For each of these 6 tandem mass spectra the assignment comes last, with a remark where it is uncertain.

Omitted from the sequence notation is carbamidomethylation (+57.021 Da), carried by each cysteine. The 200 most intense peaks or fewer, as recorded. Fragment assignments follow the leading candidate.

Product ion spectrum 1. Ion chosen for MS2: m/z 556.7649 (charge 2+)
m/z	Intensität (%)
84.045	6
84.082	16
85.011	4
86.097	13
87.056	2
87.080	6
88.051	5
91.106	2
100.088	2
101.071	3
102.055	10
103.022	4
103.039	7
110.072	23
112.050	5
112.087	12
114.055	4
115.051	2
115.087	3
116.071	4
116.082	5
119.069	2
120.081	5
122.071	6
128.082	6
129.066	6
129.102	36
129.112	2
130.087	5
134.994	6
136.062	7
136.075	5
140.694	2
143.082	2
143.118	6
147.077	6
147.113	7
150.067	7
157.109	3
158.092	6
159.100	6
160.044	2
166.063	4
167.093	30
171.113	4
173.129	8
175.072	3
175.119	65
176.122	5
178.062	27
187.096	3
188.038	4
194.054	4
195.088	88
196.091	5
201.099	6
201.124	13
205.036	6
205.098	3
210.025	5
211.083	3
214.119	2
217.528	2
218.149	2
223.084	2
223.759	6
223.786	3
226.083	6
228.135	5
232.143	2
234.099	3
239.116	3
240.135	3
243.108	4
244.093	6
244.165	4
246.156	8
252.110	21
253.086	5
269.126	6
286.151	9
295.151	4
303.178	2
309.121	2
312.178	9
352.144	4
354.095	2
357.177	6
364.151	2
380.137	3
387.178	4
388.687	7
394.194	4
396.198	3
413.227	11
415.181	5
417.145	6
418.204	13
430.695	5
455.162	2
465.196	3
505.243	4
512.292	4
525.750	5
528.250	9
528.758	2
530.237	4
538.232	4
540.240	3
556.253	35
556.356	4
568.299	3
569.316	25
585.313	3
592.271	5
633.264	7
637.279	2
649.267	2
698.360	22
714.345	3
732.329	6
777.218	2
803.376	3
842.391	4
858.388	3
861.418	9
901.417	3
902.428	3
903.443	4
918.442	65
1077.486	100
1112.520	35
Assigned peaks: none made
Rank 1: not identified

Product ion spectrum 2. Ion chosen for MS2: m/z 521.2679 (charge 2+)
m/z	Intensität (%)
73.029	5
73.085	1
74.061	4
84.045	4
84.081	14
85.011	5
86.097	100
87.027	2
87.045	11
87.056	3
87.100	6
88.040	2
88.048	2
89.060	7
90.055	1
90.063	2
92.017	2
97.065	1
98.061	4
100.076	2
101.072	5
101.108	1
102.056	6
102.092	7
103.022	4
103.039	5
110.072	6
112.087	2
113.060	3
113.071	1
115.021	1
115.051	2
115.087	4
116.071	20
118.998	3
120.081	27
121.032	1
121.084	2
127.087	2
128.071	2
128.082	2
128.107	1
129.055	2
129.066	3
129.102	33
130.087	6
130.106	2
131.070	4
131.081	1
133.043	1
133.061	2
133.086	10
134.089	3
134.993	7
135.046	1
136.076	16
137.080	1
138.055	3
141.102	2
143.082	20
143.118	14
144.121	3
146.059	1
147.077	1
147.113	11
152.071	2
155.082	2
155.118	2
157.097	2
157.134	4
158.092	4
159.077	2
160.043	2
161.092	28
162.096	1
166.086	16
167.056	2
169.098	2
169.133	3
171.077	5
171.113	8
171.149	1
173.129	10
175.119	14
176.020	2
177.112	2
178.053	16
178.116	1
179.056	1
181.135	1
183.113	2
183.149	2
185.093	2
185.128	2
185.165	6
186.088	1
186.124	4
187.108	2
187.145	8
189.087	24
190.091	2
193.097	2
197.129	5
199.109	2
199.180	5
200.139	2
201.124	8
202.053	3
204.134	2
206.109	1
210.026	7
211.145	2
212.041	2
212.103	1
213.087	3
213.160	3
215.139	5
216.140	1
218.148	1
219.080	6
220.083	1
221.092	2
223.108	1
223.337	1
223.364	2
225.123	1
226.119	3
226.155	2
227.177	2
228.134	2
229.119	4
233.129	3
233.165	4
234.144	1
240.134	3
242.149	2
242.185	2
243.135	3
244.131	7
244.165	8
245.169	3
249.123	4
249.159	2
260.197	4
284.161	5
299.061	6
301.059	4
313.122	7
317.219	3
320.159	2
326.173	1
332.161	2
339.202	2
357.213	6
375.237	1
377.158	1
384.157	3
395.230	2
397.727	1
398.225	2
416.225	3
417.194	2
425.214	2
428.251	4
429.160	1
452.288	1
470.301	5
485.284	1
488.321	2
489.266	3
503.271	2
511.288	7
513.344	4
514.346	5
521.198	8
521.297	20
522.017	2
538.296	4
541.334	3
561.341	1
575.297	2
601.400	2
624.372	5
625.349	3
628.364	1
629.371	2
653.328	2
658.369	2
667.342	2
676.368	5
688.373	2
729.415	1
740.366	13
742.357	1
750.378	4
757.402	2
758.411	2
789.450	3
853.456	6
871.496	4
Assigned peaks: 86.097 is imm(L/I), 161.092 is a(2), 120.081 is imm(F), 189.087 is b(2), 166.086 is y(1), 84.081 is imm(K-17), 740.366 is y(6), 313.122 is y(2), 357.213 is int IDK, 853.456 is y(7), 676.368 is y(6)-64, 171.077 is b(2)-18, 284.161 is b(3)-18, 470.301 is int IDKI, 74.061 is imm(T), 249.123 is y(2)-64, 428.251 is int DKIA, 384.157 is y(3), 789.450 is y(7)-64, 489.266 is parent-64^2, 88.040 is imm(D), 190.091 is b(2)+i, 121.084 is imm(F)+i, 320.159 is y(3)-64, 101.108 is imm(K), 162.096 is a(2)+i, 729.415 is b(7), 561.341 is y(5)-64
Rank 1: STIDKIAM(ox)F - 0.80

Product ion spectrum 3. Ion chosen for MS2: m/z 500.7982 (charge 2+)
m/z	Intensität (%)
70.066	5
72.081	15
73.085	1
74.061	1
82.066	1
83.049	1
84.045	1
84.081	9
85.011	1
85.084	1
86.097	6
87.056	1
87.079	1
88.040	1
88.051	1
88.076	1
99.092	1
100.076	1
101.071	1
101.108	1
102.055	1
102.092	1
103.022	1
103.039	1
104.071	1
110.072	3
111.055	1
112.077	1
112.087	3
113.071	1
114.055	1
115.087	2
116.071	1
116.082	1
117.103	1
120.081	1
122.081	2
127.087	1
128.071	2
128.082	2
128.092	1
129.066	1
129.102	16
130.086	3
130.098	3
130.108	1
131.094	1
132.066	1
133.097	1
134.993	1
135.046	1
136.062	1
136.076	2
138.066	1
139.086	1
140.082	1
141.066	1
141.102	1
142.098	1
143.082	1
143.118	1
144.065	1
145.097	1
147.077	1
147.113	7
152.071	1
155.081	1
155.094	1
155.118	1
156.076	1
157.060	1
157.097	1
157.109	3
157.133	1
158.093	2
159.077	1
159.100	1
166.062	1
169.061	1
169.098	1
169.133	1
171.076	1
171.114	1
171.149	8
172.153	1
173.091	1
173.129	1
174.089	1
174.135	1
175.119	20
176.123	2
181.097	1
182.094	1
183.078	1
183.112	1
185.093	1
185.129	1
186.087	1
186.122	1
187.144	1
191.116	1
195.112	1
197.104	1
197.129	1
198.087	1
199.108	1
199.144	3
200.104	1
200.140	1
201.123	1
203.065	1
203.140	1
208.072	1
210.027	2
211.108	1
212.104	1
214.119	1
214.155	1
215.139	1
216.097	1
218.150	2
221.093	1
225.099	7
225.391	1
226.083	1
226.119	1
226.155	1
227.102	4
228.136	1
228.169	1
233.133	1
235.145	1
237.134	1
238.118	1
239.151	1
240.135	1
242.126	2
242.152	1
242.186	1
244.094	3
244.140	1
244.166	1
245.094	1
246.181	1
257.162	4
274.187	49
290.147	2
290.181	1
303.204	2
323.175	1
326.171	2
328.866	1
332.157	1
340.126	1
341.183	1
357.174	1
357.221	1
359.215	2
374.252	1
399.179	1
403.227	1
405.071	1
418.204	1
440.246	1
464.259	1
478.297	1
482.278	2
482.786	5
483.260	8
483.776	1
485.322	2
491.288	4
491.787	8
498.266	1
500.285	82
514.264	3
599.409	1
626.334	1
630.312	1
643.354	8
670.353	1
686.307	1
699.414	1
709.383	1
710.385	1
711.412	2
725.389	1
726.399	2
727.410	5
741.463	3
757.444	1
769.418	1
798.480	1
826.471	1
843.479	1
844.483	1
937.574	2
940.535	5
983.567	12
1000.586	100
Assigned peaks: none made
Rank 1: no peptide assigned

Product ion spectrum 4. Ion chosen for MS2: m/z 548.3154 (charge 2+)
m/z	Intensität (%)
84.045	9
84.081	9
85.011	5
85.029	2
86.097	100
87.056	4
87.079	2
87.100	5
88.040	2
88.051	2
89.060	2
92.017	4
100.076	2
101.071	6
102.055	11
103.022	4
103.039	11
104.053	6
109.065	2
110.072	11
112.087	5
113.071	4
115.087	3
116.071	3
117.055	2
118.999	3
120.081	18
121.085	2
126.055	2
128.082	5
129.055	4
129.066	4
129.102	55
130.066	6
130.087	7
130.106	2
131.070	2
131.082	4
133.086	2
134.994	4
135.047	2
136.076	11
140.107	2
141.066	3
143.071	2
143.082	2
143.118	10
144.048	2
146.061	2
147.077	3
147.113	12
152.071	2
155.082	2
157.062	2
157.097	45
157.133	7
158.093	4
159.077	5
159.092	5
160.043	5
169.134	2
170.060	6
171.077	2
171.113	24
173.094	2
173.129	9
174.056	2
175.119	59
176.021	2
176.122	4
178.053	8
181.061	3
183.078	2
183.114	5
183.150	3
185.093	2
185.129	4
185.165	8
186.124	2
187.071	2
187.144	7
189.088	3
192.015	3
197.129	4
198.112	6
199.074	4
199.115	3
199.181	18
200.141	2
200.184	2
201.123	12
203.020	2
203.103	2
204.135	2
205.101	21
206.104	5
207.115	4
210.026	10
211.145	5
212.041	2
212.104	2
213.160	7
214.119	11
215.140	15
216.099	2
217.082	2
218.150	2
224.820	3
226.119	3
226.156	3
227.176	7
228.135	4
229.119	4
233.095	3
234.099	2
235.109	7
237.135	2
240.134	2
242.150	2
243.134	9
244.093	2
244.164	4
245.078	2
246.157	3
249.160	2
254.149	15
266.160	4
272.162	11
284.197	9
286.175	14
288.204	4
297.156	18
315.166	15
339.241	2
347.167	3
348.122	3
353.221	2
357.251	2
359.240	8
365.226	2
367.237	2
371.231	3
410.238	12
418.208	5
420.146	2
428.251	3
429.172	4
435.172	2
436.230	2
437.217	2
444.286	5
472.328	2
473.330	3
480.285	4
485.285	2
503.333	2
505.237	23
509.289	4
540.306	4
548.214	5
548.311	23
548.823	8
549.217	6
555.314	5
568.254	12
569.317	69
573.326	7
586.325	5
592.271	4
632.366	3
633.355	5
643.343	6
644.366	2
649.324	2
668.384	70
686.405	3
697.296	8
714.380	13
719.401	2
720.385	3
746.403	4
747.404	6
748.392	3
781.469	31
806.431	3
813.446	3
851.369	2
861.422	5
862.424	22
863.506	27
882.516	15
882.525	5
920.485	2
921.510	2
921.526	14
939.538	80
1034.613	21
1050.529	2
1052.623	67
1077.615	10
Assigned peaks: 86.097 is imm(L/I), 939.538 is y(8), 668.384 is y(5), 569.317 is y(4), 175.119 is y(1), 129.102 is a(1), 157.097 is b(1), 781.469 is y(6), 297.156 is b(3)-18, 882.516 is y(7), 215.140 is int TI, 315.166 is b(3), 254.149 is int GTI-18, 921.526 is y(8)-18, 410.238 is b(4)-18, 272.162 is int GTI, 214.119 is b(2), 102.055 is imm(E), 110.072 is imm(H), 84.045 is imm(E-18), 84.081 is imm(K-17), 185.165 is int IV-28, 213.160 is int IV, 187.144 is int TI-28, 112.087 is imm(R-17), 87.100 is imm(L/I)+i, 159.077 is int GT, 266.160 is int HK, 197.129 is int TI-18, 158.093 is y(1)-17, 176.122 is y(1)+i, 131.082 is int GT-28, 371.231 is int GTIV, 141.066 is int GT-18, 428.251 is b(4), 130.106 is a(1)+i, 186.124 is a(2), 921.510 is b(8), 237.135 is int VH
Rank 1: (carb)-IGTIVHKER - 0.85
Mass error: -3.1 ppm; Cleavages seen: 6 of 8

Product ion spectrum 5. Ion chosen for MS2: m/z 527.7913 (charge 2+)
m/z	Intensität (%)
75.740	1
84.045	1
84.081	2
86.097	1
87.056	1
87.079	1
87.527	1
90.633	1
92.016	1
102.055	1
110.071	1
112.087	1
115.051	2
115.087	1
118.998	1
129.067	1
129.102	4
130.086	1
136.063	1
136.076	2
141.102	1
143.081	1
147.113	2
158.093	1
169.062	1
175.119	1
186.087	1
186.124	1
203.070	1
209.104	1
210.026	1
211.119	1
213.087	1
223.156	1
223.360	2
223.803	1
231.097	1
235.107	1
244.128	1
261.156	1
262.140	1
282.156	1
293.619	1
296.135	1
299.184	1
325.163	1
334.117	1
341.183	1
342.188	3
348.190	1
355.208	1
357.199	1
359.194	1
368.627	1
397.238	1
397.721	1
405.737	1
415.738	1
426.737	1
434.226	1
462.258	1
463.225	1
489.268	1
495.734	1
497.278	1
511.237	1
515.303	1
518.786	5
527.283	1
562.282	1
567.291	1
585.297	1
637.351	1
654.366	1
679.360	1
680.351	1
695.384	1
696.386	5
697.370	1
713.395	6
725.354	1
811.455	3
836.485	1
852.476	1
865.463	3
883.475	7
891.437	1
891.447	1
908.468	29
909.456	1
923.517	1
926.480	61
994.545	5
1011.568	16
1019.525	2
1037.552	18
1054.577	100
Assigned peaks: 1054.577 is parent, 908.468 is b(8), 713.395 is y(6), 518.786 is parent-18^2, 696.386 is b(6), 129.102 is y(1)-18, 342.188 is b(3), 115.051 is b(1), 84.081 is imm(K-17), 147.113 is y(1), 359.194 is y(3), 211.119 is b(4)-18^2, 891.447 is b(8)-17, 679.360 is b(6)-17, 341.183 is y(3)-18, 130.086 is y(1)-17, 87.056 is a(1), 497.278 is y(4)-18, 112.087 is imm(R-17), 348.190 is y(6)-18^2, 357.199 is y(6)^2, 186.087 is b(2), 462.258 is y(8)-17^2, 244.128 is y(2)-18, 695.384 is y(6)-18, 158.093 is a(2), 262.140 is y(2), 923.517 is y(8)-17, 852.476 is y(7)-17, 426.737 is y(7)-17^2, 325.163 is b(3)-17, 515.303 is y(4)
Rank 1: (carb)-AARPTRPDK - 0.65

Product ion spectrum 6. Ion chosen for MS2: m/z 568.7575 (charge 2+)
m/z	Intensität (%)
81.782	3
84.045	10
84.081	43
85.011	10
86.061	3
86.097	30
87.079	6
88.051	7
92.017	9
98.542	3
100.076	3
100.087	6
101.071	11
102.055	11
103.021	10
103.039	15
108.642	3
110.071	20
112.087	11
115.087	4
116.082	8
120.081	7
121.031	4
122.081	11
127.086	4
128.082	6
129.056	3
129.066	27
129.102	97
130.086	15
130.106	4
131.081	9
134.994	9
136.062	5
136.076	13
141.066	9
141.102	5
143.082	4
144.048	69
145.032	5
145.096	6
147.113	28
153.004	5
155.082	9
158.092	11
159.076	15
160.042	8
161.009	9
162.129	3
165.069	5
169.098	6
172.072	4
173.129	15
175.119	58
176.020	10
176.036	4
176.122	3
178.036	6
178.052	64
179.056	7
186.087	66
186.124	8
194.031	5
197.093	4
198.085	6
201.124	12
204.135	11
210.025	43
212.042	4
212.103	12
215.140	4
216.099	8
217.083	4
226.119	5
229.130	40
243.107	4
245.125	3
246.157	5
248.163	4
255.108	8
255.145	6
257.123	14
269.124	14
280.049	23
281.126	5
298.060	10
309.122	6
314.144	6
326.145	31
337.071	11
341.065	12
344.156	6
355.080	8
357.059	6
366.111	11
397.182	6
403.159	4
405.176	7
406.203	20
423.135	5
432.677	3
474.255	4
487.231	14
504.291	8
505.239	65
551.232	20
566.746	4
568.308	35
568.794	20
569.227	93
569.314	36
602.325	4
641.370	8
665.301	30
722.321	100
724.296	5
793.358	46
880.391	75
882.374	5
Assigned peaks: 722.321 is y(7), 880.391 is y(9), 186.087 is b(3), 175.119 is y(1), 793.358 is y(8), 229.130 is a(4), 326.145 is b(5)-18, 665.301 is y(6), 129.066 is b(2), 406.203 is y(4), 257.123 is b(4), 101.071 is a(2), 112.087 is imm(R-17), 158.092 is a(3), 216.099 is int GAS, 397.182 is y(8)^2, 344.156 is b(5), 176.122 is y(1)+i, 245.125 is y(2)-17
Rank 1: AGGASAGGW(ox)GSSR - 0.75

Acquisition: The study's record names Chlamydomonas reinhardtii and Saccharomyces cerevisiae. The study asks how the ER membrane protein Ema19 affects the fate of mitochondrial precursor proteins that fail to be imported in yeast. Proteolysis was carried out with trypsin. MS used: Q Exactive HF. Note that fragments of known charge are reported as if singly charged.